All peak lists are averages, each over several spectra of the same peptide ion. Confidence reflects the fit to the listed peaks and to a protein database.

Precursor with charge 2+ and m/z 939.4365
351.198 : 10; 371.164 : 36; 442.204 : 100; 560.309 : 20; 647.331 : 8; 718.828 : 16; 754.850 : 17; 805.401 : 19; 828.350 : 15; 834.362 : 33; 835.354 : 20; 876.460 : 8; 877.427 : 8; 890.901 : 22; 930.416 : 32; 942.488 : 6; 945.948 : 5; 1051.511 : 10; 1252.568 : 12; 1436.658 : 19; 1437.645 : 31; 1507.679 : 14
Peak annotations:
- b3, 371.16
- b4, 442.20
- y6, 560.31
- y7, 647.33
- y16 2+, 718.83
- y9, 805.40
- b8, 828.35
- y18 2+, 834.36
- y10, 876.46
- y19 2+, 890.90
- precursor-H2O 2+, 930.42
- y14, 1252.57
- y16, 1436.66
- y16 isotope, 1437.65
- y17, 1507.68
Call: PIC[Carbamidomethyl]APSSDSSASASSGLGAR (confidence 0.99)
PTMs: carbamidomethylation on C3; Molecular formula: C74H124N24O31S; Calculated mass: 1876.8585 Da; Share of listed intensity explained: 84%; Organism: Zea mays

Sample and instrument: Material from Zea mays was analysed. For these spectra the fragmentation method was CID.